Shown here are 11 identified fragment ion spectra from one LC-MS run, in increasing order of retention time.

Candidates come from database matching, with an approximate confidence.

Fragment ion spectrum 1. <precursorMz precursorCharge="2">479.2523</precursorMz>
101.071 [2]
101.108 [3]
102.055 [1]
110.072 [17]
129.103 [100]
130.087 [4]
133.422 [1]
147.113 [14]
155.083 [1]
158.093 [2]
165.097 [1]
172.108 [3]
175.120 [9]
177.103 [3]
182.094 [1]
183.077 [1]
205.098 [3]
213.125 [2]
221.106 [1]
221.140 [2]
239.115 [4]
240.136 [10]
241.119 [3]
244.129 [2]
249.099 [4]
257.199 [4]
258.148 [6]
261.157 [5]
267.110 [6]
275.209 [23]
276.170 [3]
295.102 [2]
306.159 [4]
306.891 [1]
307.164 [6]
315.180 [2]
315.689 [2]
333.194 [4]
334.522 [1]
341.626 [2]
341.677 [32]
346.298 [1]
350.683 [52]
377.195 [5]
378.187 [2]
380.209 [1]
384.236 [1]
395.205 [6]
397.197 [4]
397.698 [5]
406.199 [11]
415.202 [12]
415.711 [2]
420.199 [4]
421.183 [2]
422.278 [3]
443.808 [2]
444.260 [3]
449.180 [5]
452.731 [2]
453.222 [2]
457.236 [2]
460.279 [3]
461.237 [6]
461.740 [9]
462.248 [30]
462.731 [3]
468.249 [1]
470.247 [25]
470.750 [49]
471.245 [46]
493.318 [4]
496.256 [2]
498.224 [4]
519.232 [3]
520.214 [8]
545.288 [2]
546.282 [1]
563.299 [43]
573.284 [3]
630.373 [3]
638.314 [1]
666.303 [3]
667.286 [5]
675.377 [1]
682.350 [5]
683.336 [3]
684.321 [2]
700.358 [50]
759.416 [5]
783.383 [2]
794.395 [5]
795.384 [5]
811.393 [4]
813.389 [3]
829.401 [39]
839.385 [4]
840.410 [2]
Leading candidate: KEHTGVMR (confidence 0.99)
Modified residues: none | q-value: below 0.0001 | Precursor neutral mass: 956.490 Da
Identified fragments:
mz,ion
350.683,y6^2
700.358,y6
563.299,y5
829.401,y7
341.677,y6-H2O^2
462.248,y4
470.247,precursor-H2O^2
110.072,imm(H)
415.202,y7^2
406.199,y7-H2O^2
240.136,b2-H2O
175.120,y1
258.148,b2
395.205,b3
267.110,int. EH
682.350,y6-H2O
377.195,b3-H2O
239.115,int. HT
306.159,y2
249.099,int. EH-H2O
811.393,y7-H2O
101.108,a1
241.119,b2-NH3
683.336,y6-NH3
545.288,y5-H2O
783.383,b7
496.256,b4
158.093,y1-NH3
221.106,int. HT-H2O
102.055,imm(E)

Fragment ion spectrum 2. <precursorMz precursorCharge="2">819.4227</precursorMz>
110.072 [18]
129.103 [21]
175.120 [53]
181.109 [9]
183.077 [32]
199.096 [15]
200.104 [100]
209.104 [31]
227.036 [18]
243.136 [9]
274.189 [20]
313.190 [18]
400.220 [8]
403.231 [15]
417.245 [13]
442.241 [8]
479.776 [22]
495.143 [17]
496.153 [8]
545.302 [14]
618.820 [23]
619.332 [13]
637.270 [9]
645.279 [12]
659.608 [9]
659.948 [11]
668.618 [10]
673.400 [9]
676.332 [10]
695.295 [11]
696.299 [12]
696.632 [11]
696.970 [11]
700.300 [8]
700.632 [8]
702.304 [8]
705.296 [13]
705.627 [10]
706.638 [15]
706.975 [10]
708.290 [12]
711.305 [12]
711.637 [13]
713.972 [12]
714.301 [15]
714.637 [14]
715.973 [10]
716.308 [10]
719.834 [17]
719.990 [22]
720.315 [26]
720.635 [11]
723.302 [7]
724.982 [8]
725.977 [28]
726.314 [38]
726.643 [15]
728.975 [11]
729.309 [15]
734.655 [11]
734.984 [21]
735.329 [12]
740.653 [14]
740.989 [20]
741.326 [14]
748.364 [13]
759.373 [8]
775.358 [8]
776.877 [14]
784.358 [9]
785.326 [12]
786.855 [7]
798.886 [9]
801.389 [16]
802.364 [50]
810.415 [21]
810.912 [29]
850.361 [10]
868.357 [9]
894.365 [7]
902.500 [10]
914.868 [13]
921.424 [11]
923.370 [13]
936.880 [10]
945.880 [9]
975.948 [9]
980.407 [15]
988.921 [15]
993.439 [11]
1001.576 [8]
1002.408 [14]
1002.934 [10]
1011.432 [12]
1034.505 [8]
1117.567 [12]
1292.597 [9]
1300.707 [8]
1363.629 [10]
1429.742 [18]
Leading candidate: HAENNAVNAIEEAKK (confidence 0.90)
Modified residues: none | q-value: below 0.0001 | Precursor neutral mass: 1636.831 Da
Identified fragments:
mz,ion
209.104,b2
810.912,precursor-NH3^2
810.415,precursor-H2O^2
129.103,y1-H2O
1429.742,y13
110.072,imm(H)
921.424,b9
902.500,y8
1363.629,b13
637.270,b6
181.109,a2
1292.597,b12
1300.707,y12
1034.505,b10
1001.576,y9

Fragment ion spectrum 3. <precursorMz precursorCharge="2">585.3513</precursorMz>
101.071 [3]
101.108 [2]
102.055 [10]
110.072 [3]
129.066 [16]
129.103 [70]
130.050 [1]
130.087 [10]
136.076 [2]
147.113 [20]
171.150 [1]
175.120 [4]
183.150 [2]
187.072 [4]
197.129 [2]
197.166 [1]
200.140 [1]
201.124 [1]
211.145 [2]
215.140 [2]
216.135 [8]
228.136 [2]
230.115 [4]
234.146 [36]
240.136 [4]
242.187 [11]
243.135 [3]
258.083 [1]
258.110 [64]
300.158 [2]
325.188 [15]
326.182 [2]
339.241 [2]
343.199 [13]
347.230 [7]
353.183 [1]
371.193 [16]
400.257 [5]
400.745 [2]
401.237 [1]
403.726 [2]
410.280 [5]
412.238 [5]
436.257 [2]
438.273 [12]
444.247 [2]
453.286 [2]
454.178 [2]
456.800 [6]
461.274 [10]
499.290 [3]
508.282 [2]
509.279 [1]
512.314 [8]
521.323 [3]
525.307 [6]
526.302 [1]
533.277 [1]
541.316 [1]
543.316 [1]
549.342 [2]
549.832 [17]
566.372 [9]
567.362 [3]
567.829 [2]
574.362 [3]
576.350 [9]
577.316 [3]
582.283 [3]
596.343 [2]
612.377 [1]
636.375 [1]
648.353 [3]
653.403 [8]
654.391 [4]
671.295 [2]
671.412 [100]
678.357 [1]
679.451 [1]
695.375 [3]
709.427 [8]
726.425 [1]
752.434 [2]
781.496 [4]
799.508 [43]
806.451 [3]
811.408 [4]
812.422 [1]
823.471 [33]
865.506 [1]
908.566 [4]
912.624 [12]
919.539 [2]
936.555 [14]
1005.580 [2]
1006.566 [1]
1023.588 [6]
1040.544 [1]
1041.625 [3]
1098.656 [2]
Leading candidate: AGEIKPINISK (confidence 0.99)
Modified residues: none | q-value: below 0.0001 | Precursor neutral mass: 1168.688 Da
Identified fragments:
mz,ion
671.412,y6
129.103,y1-H2O
258.110,b3
799.508,y7
234.146,y2
823.471,b8
147.113,y1
549.832,y10^2
129.066,b2
371.193,b4
325.188,int. PIN
936.555,b9
343.199,a4
438.273,int. PINI
242.187,int. IK
461.274,y4
130.087,y1-NH3
102.055,imm(E)
576.350,precursor-H2O^2
512.314,y9-H2O^2
709.427,b7
653.403,y6-H2O
216.135,y2-H2O
347.230,y3
456.800,y8^2
1023.588,b10
525.307,int. PINIS
412.238,b8^2
400.257,y7^2
187.072,int. GE
781.496,y7-H2O
230.115,a3
654.391,y6-NH3
908.566,a9
1041.625,y9
101.071,a2
499.290,b5
574.362,y5
521.323,y9^2
806.451,b8-NH3
243.135,int. EI
215.140,int. EI-CO
300.158,int. GEI
453.286,int. KPIN
596.343,b6
403.726,b8-NH3^2
228.136,int. IN
183.150,int. PI-CO
101.108,imm(K)
211.145,int. PI
339.241,int. IKP
1098.656,y10
444.247,y4-NH3
1005.580,b10-H2O
1006.566,b10-NH3
200.140,int. IN-CO
353.183,b4-H2O
201.124,int. IS
541.316,y10-NH3^2

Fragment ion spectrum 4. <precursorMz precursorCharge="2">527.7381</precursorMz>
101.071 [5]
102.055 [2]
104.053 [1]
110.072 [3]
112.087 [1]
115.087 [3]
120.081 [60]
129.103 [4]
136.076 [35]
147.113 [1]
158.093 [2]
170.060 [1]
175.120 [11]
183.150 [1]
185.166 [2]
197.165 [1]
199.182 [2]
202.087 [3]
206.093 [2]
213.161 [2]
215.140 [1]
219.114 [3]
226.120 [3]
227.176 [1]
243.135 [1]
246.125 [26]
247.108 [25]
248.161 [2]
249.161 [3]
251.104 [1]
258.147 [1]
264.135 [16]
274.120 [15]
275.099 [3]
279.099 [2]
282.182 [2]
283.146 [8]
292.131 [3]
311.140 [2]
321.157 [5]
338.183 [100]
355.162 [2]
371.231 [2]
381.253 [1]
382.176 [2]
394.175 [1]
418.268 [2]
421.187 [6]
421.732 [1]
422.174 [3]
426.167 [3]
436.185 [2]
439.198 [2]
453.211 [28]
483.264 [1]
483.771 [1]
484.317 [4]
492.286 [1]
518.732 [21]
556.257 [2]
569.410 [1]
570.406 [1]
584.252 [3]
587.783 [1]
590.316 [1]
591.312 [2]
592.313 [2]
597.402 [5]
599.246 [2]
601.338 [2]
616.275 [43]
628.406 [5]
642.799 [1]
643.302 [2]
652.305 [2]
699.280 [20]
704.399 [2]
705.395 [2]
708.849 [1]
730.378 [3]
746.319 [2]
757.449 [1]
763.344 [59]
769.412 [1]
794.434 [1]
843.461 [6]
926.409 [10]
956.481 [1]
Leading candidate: QYFYDYR (confidence 0.99)
Modified residues: none | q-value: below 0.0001 | Precursor neutral mass: 1053.462 Da
Identified fragments:
mz,ion
338.183,y2
120.081,imm(F)
763.344,y5
616.275,y4
136.076,imm(Y)
453.211,y3
518.732,precursor-H2O^2
699.280,b5-H2O
264.135,a2
274.120,b2-H2O
175.120,y1
926.409,y6
283.146,int. YF-CO
421.187,b3-H2O
101.071,a1
321.157,y2-NH3
584.252,b4-H2O
292.131,b2
422.174,b3-NH3
426.167,int. FYD
158.093,y1-NH3
436.185,y3-NH3
311.140,int. YF
382.176,y5^2
439.198,b3
599.246,y4-NH3
746.319,y5-NH3
279.099,int. YD
251.104,int. YD-CO
112.087,imm(R-NH3)
Another precursor seems to contribute: KEIIIPQEPIAVTK [z=3] - y1 147.113, y2 248.161, b2 258.147, b3 371.231, y4 418.268, b4 484.317, b5 597.402, y6 628.406, y7 757.449

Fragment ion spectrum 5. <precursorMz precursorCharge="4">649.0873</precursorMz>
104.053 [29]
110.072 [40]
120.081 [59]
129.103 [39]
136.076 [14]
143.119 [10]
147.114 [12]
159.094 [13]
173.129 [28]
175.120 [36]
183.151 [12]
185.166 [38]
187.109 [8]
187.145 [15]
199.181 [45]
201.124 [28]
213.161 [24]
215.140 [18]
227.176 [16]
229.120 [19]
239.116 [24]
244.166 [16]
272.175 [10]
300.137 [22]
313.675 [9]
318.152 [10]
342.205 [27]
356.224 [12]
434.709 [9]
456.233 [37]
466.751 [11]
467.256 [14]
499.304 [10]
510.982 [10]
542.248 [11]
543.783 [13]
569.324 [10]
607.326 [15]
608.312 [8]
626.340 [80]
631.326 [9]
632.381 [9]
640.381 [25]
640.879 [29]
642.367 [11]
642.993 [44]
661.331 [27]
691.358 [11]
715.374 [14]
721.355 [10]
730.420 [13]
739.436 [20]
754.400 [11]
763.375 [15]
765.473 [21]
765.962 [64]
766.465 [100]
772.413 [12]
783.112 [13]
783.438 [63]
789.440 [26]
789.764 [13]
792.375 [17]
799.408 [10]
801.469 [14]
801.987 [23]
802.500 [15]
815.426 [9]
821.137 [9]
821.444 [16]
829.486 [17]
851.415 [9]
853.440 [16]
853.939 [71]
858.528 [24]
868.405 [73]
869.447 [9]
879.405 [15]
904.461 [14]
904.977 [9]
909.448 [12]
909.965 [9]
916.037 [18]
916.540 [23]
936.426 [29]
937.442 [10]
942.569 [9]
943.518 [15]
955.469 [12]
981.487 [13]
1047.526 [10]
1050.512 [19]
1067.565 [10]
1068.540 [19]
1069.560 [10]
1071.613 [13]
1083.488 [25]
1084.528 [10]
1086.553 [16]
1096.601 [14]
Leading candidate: VLEVSKKENFEDMTGFIGIGHSR (confidence 0.90)
Modified residues: none | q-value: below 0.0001 | Precursor neutral mass: 2592.320 Da
Identified fragments:
mz,ion
626.340,y6
120.081,imm(F)
110.072,imm(H)
185.166,a2
456.233,y4
175.120,y1
104.053,imm(M)
342.205,b3
213.161,b2
739.436,y7
943.518,y9
569.324,y5
1069.560,b19^2
313.675,y6^2
Another precursor seems to contribute: ILEIVEGQVVAK [z=2] - y1 147.114, b2 227.176, y7 730.420, y8 829.486, y9 942.569, y10 1071.613

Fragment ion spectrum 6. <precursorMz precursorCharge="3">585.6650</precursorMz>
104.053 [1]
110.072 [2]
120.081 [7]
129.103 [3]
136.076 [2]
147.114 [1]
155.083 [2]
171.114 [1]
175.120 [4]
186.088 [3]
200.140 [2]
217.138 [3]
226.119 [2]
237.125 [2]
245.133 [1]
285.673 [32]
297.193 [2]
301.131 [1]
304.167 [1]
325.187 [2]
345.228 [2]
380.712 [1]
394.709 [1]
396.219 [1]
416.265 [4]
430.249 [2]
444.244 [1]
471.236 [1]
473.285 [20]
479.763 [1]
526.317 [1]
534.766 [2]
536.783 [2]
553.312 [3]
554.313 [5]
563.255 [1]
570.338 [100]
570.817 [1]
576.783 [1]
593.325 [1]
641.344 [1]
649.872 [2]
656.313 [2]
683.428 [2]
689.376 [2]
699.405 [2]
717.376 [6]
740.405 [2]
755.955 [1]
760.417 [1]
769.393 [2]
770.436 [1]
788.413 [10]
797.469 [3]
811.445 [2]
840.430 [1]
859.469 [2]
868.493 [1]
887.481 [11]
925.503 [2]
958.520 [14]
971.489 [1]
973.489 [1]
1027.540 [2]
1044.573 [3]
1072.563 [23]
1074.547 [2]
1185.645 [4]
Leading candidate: FGVIHYAVANIPGAVAR (confidence 0.99)
Modified residues: none | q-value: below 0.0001 | Precursor neutral mass: 1753.973 Da
Identified fragments:
mz,ion
570.338,y6
285.673,y6^2
1072.563,b10
473.285,y5
958.520,b9
887.481,b8
788.413,b7
120.081,imm(F)
717.376,b6
554.313,b5
175.120,y1
1185.645,b11
416.265,y4
553.312,y6-NH3
797.469,y8
186.088,int. AN
1044.573,a10
226.119,int. PGA
536.783,b10^2
683.428,y7
325.187,int. NIP
345.228,y3
689.376,a6
110.072,imm(H)
136.076,imm(Y)
155.083,int. PG
760.417,a7
304.167,b3
301.131,int. HY
394.709,b7^2
479.763,b9^2
471.236,int. HYAV
171.114,int. AV
526.317,a5
593.325,b11^2
444.244,b8^2

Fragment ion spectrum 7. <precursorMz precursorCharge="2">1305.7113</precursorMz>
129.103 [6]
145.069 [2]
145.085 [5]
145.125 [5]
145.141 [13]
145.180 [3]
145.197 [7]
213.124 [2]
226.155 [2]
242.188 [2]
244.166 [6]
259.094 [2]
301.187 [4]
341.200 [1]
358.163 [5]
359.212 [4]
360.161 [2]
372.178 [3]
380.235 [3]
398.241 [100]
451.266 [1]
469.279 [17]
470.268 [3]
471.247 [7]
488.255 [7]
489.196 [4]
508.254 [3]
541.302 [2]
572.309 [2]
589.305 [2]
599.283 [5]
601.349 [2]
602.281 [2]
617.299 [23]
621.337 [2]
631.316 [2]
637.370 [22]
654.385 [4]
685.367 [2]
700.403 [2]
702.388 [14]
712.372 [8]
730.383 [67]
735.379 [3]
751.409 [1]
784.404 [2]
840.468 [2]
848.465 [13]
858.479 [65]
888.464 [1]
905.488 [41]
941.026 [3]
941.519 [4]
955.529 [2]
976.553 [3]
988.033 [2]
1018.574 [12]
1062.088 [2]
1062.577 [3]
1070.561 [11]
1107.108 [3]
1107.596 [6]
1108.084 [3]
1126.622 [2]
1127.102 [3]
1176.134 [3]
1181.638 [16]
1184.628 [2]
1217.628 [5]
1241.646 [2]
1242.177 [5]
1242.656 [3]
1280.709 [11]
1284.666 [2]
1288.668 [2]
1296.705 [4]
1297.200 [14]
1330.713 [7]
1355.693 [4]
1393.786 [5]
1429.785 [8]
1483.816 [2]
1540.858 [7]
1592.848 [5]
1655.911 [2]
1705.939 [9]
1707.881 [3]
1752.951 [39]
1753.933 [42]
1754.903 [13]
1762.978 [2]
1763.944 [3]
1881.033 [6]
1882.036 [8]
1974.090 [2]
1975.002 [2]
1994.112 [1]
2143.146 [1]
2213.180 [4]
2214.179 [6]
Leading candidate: KMVEEIKPDFIVYIGPNPAAPGPK (confidence 0.99)
Modified residues: none | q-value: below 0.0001 | Precursor neutral mass: 2609.408 Da
Identified fragments:
mz,ion
398.241,y4
730.383,b6
858.479,b7
905.488,y10
1752.951,y17
617.299,b5
637.370,y7
469.279,y5
1181.638,y12
1297.200,precursor-NH3^2
702.388,a6
848.465,y9
1018.574,y11
1070.561,b9
1280.709,y13
1705.939,b14
1429.785,b12
1882.036,y18+i
712.372,b6-H2O
488.255,b4
1330.713,b11
471.247,int. VEEI
1540.858,y15
1881.033,y18
2214.179,b20+i
129.103,y1-H2O
244.166,y2
1217.628,b10
1393.786,y14
1592.848,b13
599.283,b5-H2O
358.163,int. VEE
1296.705,precursor-H2O^2
301.187,y3
359.212,b3
2213.180,b20
735.379,int. PDFIVY
941.026,y18^2
1062.577,b19-H2O^2
1176.134,y22^2
372.178,int. EEI
955.529,b8
360.161,int. MVE
572.309,int. PDFIV
589.305,a5
226.155,y2-H2O
1062.088,y20^2
840.468,b7-H2O
242.188,int. IK
259.094,int. EE
888.464,y10-NH3
1994.112,y19
751.409,y8
341.200,b3-H2O

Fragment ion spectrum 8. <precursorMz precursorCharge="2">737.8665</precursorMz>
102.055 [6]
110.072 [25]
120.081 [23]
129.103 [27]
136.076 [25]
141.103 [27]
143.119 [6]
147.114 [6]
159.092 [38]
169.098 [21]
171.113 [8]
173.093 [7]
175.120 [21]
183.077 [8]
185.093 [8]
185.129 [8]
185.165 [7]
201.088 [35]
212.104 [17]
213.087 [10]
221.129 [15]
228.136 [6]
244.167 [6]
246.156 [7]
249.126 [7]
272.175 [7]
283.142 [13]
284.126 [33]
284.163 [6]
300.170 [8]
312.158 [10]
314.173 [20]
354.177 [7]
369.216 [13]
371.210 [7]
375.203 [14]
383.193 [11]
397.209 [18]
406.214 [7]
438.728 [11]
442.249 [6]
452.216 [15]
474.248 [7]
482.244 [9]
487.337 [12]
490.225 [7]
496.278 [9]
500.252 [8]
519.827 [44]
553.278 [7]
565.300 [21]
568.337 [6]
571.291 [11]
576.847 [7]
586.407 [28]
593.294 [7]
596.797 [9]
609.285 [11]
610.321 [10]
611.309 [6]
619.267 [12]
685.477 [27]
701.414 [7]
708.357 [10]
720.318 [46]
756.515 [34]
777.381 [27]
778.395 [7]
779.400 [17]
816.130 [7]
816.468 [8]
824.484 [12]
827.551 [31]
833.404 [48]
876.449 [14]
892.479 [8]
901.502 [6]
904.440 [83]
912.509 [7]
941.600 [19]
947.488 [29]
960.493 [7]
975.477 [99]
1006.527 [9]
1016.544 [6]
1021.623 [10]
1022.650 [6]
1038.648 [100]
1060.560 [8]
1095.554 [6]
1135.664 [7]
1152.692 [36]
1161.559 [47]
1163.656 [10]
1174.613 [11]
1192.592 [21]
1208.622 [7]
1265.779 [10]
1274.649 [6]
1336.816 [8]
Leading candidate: EALWAALTEDEAR (confidence 0.99)
Modified residues: none | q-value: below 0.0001 | Precursor neutral mass: 1473.718 Da
Identified fragments:
mz,ion
975.477,y9
904.440,y8
833.404,y7
1161.559,y10
720.318,y6
159.092,imm(W)
201.088,b2
175.120,y1
314.173,b3
375.203,y3
619.267,y5
571.291,b5
482.244,b4-H2O
500.252,b4
183.077,b2-H2O
246.156,y2
173.093,a2
553.278,b5-H2O
490.225,y4
371.210,int. ALW
102.055,a1
442.249,int. ALWA
1274.649,y11

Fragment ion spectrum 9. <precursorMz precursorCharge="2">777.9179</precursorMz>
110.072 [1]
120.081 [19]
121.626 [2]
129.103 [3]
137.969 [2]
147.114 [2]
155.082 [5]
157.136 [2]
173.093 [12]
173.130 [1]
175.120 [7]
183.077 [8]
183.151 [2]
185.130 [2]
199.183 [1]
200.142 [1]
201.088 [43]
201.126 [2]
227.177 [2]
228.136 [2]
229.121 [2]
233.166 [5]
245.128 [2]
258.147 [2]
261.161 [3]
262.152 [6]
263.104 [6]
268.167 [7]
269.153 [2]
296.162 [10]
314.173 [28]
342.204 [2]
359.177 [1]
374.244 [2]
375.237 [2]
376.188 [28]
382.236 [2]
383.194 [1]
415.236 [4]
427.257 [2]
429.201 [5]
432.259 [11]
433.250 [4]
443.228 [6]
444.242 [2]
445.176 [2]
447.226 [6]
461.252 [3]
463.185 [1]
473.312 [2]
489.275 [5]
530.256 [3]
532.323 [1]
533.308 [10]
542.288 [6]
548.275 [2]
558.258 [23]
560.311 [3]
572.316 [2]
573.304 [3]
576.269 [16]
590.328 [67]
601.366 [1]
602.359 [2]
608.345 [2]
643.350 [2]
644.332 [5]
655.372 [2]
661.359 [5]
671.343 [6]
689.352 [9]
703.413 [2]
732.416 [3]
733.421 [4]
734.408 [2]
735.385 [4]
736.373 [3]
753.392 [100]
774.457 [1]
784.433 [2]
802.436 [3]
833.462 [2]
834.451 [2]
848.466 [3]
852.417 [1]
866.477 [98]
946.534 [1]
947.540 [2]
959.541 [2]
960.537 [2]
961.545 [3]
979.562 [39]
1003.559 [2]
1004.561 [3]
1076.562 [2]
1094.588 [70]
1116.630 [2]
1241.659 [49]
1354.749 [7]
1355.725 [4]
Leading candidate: EALFDILYGTGISR (confidence 0.99)
Modified residues: none | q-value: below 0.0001 | Precursor neutral mass: 1553.821 Da
Identified fragments:
mz,ion
753.392,y7
866.477,y8
1094.588,y10
590.328,y6
1241.659,y11
201.088,b2
979.562,y9
376.188,int. LFD
314.173,b3
558.258,b5-H2O
120.081,imm(F)
576.269,b5
173.093,a2
432.259,y4
533.308,y5
296.162,b3-H2O
689.352,b6
183.077,b2-H2O
1354.749,y12
175.120,y1
262.152,y2
443.228,b4-H2O
263.104,int. FD
671.343,b6-H2O
447.226,int. ALFD
489.275,int. LFDI
233.166,int. LF-CO
661.359,a6
415.236,y4-NH3
735.385,y7-H2O
573.304,y6-NH3
802.436,b7
261.161,int. LF
848.466,y8-H2O
961.545,y9-H2O
736.373,y7-NH3
375.237,y3
185.130,int. AL
342.204,int. DIL
548.275,a5
201.126,int. IS
572.316,y6-H2O
157.136,int. AL-CO
227.177,int. IL
258.147,int. GIS
229.121,int. DI
784.433,b7-H2O
245.128,y2-NH3
199.183,int. IL-CO
173.130,int. IS-CO
Another precursor seems to contribute: ATAGPPLGPAIGPLGVNIMQVVQK [z=3] - y1 147.114, y3 374.244, y4 473.312, y5 601.366, b7 608.345, b11 946.534, y8 959.541, b12 1003.559

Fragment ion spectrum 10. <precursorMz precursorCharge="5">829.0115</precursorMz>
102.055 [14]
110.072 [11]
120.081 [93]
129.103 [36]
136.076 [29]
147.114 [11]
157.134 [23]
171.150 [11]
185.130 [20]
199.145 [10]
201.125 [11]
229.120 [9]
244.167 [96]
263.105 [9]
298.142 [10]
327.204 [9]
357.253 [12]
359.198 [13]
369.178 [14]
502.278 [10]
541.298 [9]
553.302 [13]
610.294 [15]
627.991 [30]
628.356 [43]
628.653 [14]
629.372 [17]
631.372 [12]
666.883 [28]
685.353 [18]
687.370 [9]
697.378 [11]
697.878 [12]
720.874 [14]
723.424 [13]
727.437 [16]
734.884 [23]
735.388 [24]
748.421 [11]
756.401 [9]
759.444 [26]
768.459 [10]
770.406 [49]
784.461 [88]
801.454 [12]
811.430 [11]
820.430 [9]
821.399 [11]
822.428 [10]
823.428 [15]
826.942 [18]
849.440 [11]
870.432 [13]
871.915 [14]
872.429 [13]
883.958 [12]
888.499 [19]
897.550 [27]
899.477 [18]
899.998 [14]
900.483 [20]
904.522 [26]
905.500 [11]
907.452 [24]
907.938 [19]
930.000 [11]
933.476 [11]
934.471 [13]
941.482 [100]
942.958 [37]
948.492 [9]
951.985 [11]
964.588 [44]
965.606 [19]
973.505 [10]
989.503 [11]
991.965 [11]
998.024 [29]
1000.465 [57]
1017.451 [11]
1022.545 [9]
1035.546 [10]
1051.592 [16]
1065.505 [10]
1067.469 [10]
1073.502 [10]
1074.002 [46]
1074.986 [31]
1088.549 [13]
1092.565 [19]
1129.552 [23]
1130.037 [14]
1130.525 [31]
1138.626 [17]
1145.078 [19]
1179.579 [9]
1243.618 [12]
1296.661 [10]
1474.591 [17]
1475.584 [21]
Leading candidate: AIHERYGDKAEVVAINDLFDAATNFHLLEYDTNYGR (confidence 0.90)
Modified residues: none | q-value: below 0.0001 | Precursor neutral mass: 4140.021 Da
Identified fragments:
mz,ion
941.482,b17^2
120.081,imm(F)
1000.465,y17^2
770.406,b6
1074.002,y18^2
942.958,y16^2
1130.525,y9
627.991,b17^3
998.024,b18^2
136.076,imm(Y)
907.452,y15^2
735.388,b13^2+i
157.134,a2
734.884,b13^2
185.130,b2
826.942,b15^2
685.353,b12^2
610.294,y5
102.055,imm(E)
871.915,y14^2
883.958,b16^2
1243.618,y10
110.072,imm(H)
821.399,y13^2
1017.451,y8
989.503,b18-NH3^2
991.965,y17-NH3^2
1065.505,y18-NH3^2
Another precursor seems to contribute: ALAALAKEPVPAEALAPYGLASASFGVDYIIPK [z=4] - y1 147.114, y2 244.167, b4 327.204, y3 357.253, y8 904.522, b10 964.588, y9 1051.592, y10 1138.626

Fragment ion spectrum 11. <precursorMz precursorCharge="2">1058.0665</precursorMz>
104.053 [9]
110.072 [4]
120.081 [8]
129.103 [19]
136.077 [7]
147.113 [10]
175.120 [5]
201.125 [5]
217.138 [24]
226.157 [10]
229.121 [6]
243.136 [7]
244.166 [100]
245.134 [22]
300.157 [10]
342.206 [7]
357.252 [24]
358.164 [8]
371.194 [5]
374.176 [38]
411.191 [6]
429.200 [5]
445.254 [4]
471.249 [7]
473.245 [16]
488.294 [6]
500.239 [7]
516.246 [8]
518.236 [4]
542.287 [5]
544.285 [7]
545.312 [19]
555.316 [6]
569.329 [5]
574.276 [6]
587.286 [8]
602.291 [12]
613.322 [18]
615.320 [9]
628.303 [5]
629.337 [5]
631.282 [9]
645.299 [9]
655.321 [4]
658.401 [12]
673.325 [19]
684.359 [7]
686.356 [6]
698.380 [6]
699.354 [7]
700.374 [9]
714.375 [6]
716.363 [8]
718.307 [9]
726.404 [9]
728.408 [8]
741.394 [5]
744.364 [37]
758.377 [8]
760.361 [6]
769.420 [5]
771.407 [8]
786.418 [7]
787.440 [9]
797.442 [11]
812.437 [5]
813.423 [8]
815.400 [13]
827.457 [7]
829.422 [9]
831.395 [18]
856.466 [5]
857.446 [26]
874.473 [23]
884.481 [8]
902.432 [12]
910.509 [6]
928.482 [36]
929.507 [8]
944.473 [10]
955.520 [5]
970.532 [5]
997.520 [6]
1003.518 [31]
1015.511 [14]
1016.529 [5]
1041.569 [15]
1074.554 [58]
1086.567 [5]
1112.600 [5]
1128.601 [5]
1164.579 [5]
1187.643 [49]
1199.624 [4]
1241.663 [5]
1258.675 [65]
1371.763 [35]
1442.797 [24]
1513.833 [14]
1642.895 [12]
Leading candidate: MLEVEAALALAESELGMIPK (confidence 0.99)
Modified residues: none | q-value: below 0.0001 | Precursor neutral mass: 2114.118 Da
Identified fragments:
mz,ion
244.166,y2
1258.675,y12
1074.554,y10
1187.643,y11
374.176,b3
744.364,b7
928.482,b9
1371.763,y13
1003.518,y9
857.446,b8
1442.797,y14
357.252,y3
217.138,a2
874.473,y8
245.134,b2
673.325,b6
129.103,y1-H2O
545.312,y5
473.245,b4
1041.569,b10
1513.833,y15
1642.895,y16
602.291,b5
658.401,y6
147.113,y1
300.157,int. VEA
226.157,y2-H2O
104.053,imm(M)
787.440,y7
716.363,a7
358.164,int. EVE
813.423,y16-NH3^2
342.206,int. LEV
243.136,int. LE
471.249,int. LEVE
488.294,y4
229.121,int. EV
1112.600,b11
201.125,int. EV-CO
371.194,int. VEAA
856.466,y8-H2O
429.200,int. EVEA
1241.663,b12
655.321,b6-H2O

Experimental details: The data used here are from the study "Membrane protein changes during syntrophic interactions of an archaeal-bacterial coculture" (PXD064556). Species listed for the study: Nitratidesulfovibrio vulgaris str. Hildenborough and Methanococcus maripaludis S2. The sample: material: whole cells; medium: CCMA medium, anaerobic, 37 °C; time: stationary phase. The peptides result from digestion with trypsin. Instrument: Orbitrap Exploris 480 (fragmentation by HCD).